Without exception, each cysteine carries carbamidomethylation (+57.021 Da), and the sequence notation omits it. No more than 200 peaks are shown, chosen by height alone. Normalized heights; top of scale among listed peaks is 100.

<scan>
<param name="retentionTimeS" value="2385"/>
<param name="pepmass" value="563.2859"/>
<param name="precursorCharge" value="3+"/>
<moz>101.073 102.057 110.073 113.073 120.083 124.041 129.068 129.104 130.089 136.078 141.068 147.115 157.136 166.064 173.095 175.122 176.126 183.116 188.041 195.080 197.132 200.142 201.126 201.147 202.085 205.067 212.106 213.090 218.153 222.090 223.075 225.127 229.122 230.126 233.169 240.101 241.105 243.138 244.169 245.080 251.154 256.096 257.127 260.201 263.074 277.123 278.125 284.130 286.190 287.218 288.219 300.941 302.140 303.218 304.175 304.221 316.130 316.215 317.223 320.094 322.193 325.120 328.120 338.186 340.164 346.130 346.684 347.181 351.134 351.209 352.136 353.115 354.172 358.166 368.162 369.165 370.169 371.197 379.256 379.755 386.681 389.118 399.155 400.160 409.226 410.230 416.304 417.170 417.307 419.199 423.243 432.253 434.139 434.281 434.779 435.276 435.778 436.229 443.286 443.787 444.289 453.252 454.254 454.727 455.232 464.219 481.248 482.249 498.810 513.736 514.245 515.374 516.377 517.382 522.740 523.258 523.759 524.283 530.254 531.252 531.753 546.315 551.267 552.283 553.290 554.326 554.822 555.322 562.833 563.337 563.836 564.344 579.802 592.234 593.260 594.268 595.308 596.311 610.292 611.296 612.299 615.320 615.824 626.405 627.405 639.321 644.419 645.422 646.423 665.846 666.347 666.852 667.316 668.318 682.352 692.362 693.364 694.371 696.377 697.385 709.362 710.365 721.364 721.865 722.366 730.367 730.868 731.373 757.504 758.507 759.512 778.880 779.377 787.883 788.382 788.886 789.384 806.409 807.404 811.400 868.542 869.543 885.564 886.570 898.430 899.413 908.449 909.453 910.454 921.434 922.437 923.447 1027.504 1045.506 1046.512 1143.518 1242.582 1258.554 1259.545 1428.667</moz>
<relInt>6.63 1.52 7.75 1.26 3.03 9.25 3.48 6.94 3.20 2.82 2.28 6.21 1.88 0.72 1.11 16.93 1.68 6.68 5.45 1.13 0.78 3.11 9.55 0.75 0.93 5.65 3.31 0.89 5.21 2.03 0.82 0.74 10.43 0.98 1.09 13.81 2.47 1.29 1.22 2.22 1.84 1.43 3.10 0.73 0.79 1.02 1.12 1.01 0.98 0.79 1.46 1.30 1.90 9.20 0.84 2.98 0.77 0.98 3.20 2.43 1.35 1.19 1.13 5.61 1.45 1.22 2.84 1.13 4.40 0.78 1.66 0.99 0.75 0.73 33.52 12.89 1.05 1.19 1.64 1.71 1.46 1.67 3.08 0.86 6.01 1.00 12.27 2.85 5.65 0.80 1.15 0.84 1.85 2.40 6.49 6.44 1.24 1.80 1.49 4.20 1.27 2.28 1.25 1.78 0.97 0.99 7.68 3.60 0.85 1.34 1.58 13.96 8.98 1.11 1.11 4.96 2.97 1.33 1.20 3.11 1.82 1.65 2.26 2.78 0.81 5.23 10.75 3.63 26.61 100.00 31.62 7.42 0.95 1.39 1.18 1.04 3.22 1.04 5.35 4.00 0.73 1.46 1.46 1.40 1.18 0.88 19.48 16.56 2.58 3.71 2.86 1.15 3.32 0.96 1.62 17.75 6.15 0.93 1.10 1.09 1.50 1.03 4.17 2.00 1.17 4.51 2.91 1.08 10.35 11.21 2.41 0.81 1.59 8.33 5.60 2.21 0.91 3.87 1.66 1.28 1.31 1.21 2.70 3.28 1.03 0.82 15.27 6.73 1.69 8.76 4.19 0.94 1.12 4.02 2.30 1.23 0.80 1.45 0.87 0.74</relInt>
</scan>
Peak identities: 147.115 = y1 +K | 218.153 = y2 +A | 317.223 = y3 +V | 432.253 = y4 +D | 682.352 = y6 +SY | 811.400 = y7 +E | 908.449 = y8 +P | 454.727 = y8^2 | 1045.506 = y9 +H | 523.258 = y9^2 | 579.802 = y10^2 +I | 615.320 = y11^2 +A | 665.846 = y12^2 +T | 730.367 = y13^2 +E | 787.883 = y14^2 +D | 229.122 = b2 +LD | 358.166 = b3 +E | 530.254 = b5 +TA | 129.104 = y1-H2O | 130.089 = y1-NH3 | 200.142 = y2-H2O | 1027.504 = y9-H2O | 721.364 = y13-H2O^2 | 778.880 = y14-H2O^2 | 201.126 = a2 | 284.130 = internal ETA-H2O | 302.140 = internal ETA | 322.193 = internal AIH | 328.120 = internal DET-H2O | 346.130 = internal DET | 417.170 = internal DETA | 423.243 = internal TAIH | 592.234 = internal PESYD | 102.057 = imm. E | 110.073 = imm. H | 136.078 = imm. Y | 201.147 = y2-H2O isotope | 230.126 = b2 isotope | 455.232 = y8^2 isotope | 523.759 = y9^2 isotope | 615.824 = y11^2 isotope | 666.347 = y12^2 isotope | 666.852 = y12^2 2nd isotope | 721.865 = y13-H2O^2 isotope | 722.366 = y13-H2O^2 2nd isotope | 730.868 = y13^2 isotope | 731.373 = y13^2 2nd isotope | 788.382 = y14^2 isotope | 788.886 = y14^2 2nd isotope | 789.384 = y14^2 3rd isotope | 909.453 = y8 isotope | 910.454 = y8 2nd isotope | 1046.512 = y9 isotope
Ranked matches:
- LDETAIHPESYDVAK - 99%
Modifications: none
Elemental formula: C74H114N18O27
Monoisotopic mass: 1686.8101 Da
Mass error: +15.3 ppm
Protein: RNA helicase transcriptional accessory protein (tex, A0A1D2LP95)
Residues: 555-569
Species: Brochothrix thermosphacta
Observed mass: 1686.836 Da
Residues whose order the peaks leave open: S10-Y11
Apparently also in the isolation window: GM(+15.99)DNPWAYR, 2+, precursor 563.25. Ions: 175.122 = y1 | 205.067 = b2 | 320.094 = b3 | 338.186 = y2 | 409.226 = y3 | 434.139 = b4 | 595.308 = y4 | 692.362 = y5 | 806.409 = y6 | 921.434 = y7

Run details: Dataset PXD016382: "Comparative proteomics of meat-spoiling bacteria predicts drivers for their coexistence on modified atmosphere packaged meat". The sample: material: bacterial cells; medium: meat simulation medium; time: exponential growth phase. The digesting enzyme was trypsin. Instrument: Q Exactive HF-X; fragmentation: HCD.